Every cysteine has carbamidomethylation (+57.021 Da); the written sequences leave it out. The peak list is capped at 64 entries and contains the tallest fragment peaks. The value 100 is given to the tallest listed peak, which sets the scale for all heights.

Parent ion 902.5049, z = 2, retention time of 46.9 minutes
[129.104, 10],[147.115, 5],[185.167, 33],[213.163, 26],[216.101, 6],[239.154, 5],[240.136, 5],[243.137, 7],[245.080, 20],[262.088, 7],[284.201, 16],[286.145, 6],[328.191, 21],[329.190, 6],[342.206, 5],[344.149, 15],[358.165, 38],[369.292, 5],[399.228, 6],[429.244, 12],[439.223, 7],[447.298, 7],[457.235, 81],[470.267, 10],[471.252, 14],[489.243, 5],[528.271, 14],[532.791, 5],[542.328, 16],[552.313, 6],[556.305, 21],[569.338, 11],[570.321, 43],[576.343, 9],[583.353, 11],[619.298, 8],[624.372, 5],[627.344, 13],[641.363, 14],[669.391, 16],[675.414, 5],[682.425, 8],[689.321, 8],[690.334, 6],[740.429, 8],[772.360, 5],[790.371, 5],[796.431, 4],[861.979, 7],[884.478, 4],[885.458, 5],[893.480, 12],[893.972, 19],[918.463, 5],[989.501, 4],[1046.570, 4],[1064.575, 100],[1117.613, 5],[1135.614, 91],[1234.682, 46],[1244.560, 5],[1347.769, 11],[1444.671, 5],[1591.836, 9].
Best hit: IVDELVAPYEVEATKK - 99%
Modified residues: none | Chemical formula: C82H134N18O27 | Monoisotopic mass: 1802.9666 Da | Protein's organism: Carnobacterium maltaromaticum | Observed mass: 1802.995 Da
Explained peaks: 129.10 -> y1-18, 147.12 -> y1, 185.17 -> a2, 213.16 -> b2, 243.14 -> internal EL, 245.08 -> internal DE, 284.20 -> internal LVA, 328.19 -> b3, 342.21 -> internal ELV, 344.15 -> internal VDE, 358.17 -> internal DEL, 439.22 -> b4-18, 447.30 -> y4, 457.24 -> b4, 489.24 -> internal PYEV, 532.79 -> y9^2+, 542.33 -> a5, 552.31 -> b5-18, 570.32 -> b5, 576.34 -> y5, 669.39 -> b6, 675.41 -> y6, 689.32 -> internal PYEVEA, 740.43 -> b7, 796.43 -> y14^2+, 1046.57 -> y9-18, 1064.58 -> y9, 1117.61 -> y10-18, 1135.61 -> y10, 1234.68 -> y11, 1347.77 -> y12, 1591.84 -> y14

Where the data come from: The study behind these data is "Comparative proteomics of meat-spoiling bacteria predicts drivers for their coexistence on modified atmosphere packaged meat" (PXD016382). Conditions of this sample: material: bacterial cells; medium: meat simulation medium; time: exponential growth phase. The peptides result from digestion with trypsin. The instrument was Q Exactive HF-X, and the fragmentation method was HCD.